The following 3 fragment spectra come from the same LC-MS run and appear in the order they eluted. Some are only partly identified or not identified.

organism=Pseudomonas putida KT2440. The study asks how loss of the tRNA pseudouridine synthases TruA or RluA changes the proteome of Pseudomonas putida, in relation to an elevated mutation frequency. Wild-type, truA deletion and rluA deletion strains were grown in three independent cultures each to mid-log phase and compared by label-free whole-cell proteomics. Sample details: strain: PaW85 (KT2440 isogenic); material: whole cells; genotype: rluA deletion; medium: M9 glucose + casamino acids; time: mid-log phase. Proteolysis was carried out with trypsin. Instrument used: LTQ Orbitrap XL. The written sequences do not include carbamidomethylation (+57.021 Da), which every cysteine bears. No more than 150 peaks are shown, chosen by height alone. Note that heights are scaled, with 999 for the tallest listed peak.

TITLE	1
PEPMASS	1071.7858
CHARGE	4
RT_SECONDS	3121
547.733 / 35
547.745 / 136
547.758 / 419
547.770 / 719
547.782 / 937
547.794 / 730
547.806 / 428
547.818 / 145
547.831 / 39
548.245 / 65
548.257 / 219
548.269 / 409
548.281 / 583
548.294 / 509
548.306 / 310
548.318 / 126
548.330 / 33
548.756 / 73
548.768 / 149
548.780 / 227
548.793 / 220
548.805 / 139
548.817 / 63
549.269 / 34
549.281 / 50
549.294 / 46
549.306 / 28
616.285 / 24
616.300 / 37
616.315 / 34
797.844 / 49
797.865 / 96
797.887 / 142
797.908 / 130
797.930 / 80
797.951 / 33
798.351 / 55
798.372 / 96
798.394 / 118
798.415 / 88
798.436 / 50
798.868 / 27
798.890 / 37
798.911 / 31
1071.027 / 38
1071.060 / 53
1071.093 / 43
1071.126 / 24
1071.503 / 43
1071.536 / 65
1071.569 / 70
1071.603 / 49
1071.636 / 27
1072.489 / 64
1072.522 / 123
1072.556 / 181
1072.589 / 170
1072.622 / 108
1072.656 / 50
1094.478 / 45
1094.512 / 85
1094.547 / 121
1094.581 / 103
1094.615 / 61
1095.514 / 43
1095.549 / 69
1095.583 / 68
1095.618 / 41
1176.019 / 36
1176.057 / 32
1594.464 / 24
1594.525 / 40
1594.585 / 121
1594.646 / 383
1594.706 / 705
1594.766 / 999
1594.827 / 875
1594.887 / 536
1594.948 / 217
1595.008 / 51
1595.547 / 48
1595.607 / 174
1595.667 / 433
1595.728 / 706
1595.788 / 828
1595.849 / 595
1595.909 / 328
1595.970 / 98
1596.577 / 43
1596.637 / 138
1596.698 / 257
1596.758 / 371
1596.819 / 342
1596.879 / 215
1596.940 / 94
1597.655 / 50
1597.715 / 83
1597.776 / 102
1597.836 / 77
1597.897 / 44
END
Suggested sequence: no peptide assigned

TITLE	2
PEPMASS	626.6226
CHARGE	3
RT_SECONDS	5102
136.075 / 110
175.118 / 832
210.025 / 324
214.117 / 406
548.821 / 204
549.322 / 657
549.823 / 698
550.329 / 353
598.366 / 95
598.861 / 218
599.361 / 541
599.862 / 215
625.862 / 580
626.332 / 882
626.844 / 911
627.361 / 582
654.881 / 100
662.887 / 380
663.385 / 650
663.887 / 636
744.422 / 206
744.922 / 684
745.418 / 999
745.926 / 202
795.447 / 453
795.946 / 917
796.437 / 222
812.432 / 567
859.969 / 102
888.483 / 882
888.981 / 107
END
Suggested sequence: unidentified

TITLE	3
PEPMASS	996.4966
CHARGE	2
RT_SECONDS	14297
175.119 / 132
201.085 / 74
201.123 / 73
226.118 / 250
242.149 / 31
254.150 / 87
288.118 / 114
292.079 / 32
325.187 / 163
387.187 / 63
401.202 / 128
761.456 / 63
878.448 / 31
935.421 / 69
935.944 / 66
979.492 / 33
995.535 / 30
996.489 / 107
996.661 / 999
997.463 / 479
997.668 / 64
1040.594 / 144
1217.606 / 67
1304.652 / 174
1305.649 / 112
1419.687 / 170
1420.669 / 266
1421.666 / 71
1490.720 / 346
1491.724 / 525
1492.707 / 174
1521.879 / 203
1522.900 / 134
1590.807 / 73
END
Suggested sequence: no peptide assigned